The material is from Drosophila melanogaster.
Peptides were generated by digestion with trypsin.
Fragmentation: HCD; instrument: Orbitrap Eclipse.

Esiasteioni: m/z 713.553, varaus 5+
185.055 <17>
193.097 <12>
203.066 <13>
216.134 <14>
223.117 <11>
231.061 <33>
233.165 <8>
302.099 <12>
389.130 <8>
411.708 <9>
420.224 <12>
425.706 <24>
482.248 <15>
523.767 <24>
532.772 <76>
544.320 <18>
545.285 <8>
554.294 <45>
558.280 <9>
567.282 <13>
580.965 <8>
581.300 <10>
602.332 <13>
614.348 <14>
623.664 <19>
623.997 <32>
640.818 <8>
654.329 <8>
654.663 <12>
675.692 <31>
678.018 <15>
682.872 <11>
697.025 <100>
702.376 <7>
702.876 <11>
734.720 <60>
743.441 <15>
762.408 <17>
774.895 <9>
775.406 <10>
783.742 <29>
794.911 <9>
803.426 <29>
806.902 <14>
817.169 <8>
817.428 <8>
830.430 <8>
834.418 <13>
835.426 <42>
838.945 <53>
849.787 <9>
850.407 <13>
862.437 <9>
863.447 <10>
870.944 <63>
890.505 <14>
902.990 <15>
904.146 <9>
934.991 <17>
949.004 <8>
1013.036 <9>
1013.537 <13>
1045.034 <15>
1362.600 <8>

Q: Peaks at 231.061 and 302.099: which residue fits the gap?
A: gap=71.038; residue=alanine (A); residue mass=71.037

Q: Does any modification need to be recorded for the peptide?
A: Yes. What should be reported: trioxidation on C11 and oxidation on M19.

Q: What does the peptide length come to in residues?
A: The peptide is 32 residues long.

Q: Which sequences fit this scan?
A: DDASKPVHLTC[Trioxidation]FIGYKAGM[Oxidation]THIVREADRPGSK
Posterior probability: 0.85

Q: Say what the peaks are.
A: 697.025: y19³⁺; 532.772: b10²⁺; 870.944: y16²⁺; 734.720: y20³⁺; 838.945: y16-CH4SO²⁺; 835.426: y15²⁺; 231.061: b2; 623.997: y17³⁺ iso1; 783.742: y21³⁺; 803.426: y15-CH4SO²⁺; 425.706: b8²⁺; 523.767: b10-H2O²⁺; 623.664: y17³⁺; 544.320: y5; 934.991: y17²⁺; 482.248: b9²⁺; 678.018: y18³⁺; 1045.034: y19²⁺; 902.990: y17-CH4SO²⁺; 614.348: y11²⁺; 216.134: y2-H2O; 1013.537: y19-CH4SO²⁺ iso1; 203.066: a2; 850.407: b8; 302.099: b3; 420.224: int GYKA; 682.872: y12²⁺; 581.300: y16³⁺ iso1; 1013.036: y19-CH4SO²⁺; 862.437: y16-NH3²⁺; 389.130: b4; 1362.600: b12; 580.965: y16³⁺

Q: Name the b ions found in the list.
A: b2, b3, b4, b8, b9, b10 and b12.